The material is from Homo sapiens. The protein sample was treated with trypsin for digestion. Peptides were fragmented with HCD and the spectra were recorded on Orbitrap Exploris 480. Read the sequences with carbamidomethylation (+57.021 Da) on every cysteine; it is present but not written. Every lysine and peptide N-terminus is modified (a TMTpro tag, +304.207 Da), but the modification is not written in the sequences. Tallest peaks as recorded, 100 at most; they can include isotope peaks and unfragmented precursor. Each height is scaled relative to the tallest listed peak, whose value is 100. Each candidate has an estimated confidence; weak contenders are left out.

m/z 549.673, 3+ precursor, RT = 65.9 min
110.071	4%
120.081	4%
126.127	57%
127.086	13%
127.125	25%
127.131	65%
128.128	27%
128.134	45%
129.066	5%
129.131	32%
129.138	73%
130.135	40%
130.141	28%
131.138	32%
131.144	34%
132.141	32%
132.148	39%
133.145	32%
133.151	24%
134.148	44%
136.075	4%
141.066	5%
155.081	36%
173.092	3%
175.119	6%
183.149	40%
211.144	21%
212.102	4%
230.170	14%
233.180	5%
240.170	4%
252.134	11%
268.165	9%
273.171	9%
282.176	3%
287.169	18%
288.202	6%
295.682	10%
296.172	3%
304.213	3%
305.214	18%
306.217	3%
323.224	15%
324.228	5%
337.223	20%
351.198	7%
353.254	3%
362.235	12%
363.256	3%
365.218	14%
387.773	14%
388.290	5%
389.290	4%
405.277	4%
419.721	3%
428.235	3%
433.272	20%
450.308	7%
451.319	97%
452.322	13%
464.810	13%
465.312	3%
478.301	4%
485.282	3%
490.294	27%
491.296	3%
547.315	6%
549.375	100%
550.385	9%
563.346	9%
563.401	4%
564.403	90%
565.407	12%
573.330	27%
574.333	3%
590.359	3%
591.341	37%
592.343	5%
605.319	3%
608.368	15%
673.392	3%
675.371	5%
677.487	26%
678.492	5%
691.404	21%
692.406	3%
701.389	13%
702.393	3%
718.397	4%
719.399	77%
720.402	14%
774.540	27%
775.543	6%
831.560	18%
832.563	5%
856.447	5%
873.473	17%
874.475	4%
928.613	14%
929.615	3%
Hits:
* GAGTQPGPLLK (0.99)
Chemical formula: C62[13C]14H129N15[15N]4O20 | Calculated monoisotopic mass: 1646.0012 Da | Intensity explained: 82% | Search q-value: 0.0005 | Species: Homo sapiens
Annotation: 451.319 -> y1 | 564.403 -> y2 | 677.487 -> y3 | 774.540 -> y4 | 387.773 -> y4^2 | 831.560 -> y5 | 928.613 -> y6 | 464.810 -> y6^2 | 362.235 -> b1 | 433.272 -> b2 | 490.294 -> b3 | 591.341 -> b4 | 719.399 -> b5 | 873.473 -> b7 | 573.330 -> b4-18 | 701.389 -> b5-18 | 856.447 -> b7-17 | 405.277 -> a2 | 563.346 -> a4 | 691.404 -> a5 | 127.086 -> int PG-28 | 129.066 -> int AG | 155.081 -> int PG | 183.149 -> int PL-28 | 211.144 -> int PL | 252.134 -> int PGP | 268.165 -> int GPL | 324.228 -> int PLL | 365.218 -> int PGPL | 478.301 -> int PGPLL | 305.214 -> whole tag | 126.127 -> tag reporter | 127.125 -> tag reporter | 127.131 -> tag reporter | 128.128 -> tag reporter | 128.134 -> tag reporter | 129.131 -> tag reporter | 129.138 -> tag reporter | 130.135 -> tag reporter | 130.141 -> tag reporter | 131.138 -> tag reporter | 131.144 -> tag reporter | 132.141 -> tag reporter | 132.148 -> tag reporter | 133.145 -> tag reporter | 133.151 -> tag reporter | 134.148 -> tag reporter | 306.217 -> whole tag iso1 | 452.322 -> y1 iso1 | 465.312 -> y6^2 iso1 | 491.296 -> b3 iso1 | 565.407 -> y2 iso1 | 574.333 -> b4-18 iso1 | 592.343 -> b4 iso1 | 678.492 -> y3 iso1 | 692.406 -> a5 iso1 | 702.393 -> b5-18 iso1 | 720.402 -> b5 iso1 | 775.543 -> y4 iso1 | 832.563 -> y5 iso1 | 874.475 -> b7 iso1 | 929.615 -> y6 iso1